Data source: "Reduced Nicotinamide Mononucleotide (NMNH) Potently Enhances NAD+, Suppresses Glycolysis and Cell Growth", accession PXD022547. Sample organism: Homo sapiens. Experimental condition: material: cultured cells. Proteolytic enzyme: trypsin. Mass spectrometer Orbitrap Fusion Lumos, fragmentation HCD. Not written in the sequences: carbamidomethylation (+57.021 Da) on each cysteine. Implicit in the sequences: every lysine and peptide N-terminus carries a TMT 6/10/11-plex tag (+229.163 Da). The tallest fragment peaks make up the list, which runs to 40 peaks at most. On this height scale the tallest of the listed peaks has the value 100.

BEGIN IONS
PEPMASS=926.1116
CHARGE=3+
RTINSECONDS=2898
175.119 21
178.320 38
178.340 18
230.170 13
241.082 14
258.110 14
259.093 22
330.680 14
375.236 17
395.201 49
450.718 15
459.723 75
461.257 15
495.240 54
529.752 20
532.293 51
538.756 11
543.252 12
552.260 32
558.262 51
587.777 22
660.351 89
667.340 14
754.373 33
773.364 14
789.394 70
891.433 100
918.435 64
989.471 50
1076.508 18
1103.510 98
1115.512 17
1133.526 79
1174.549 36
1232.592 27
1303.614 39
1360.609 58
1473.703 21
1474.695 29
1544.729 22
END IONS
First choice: GSSAQEEASGVALGEAPDHSYESLR
Assignment confidence: high
Modified residues: only the fixed ones | Calculated monoisotopic mass: 2775.3150 Da | Precursor mass error: -0.7 ppm | Protein match: Delta(3,5)-Delta(2,4)-dienoyl-CoA isomerase, mitochondrial (ECH1, Q13011) | Species: Homo sapiens
Ions assigned: 175.119 [y_1] | 230.170 [intact tag] | 241.082 [EE-18 internal] | 258.110 [QE internal] | 259.093 [EE internal] | 375.236 [y_3] | 461.257 [b_3] | 532.293 [b_4] | 543.252 [y_9-18^2] | 552.260 [y_9^2] | 587.777 [y_10^2] | 660.351 [b_5] | 667.340 [y_5] | 754.373 [y_6] | 789.394 [b_6] | 891.433 [y_7] | 918.435 [b_7] | 989.471 [b_8] | 1076.508 [b_9] | 1103.510 [y_9] | 1115.512 [b_10-18] | 1133.526 [b_10] | 1174.549 [y_10] | 1232.592 [b_11] | 1360.609 [y_12] | 1473.703 [y_13] | 1474.695 [y_13+i] | 1544.729 [y_14]